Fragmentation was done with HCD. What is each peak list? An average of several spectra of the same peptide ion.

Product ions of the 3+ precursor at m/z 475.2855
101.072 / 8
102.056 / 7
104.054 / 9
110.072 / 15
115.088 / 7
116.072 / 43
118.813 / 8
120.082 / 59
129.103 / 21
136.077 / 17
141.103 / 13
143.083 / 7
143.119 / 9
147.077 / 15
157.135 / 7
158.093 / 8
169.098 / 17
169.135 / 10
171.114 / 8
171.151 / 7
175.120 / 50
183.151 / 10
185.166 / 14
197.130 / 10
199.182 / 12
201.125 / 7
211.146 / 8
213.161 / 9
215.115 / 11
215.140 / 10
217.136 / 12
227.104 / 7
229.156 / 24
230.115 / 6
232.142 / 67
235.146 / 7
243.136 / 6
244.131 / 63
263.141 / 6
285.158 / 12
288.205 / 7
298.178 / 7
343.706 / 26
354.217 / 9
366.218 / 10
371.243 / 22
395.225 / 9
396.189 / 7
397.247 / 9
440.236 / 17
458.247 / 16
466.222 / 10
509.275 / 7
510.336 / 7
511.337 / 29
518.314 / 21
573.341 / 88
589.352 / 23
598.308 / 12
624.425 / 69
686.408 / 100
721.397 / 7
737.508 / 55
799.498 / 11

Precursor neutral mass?
1422.835 Da. Working: subtract the proton mass 1.00728 from the m/z, then multiply by 3.

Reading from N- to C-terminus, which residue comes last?
R = arginine.

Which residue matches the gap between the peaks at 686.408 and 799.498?
For a gap of 113.090, the match is leucine or isoleucine (L/I), with residue mass 113.084.

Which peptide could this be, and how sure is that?
VLQNAVLPAFPVR
Confidence in the match: 0.99

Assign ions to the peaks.
Imm-Q 101.07
Imm-F 120.08
y1-17 158.09
y1 175.12
a2 185.17
b2 213.16
internal NAV 285.16
y6(2+) 343.71
y3-17 354.22
y3 371.24
b5-17 509.28
y4 518.31
y5 589.35
y6 686.41
y7 799.50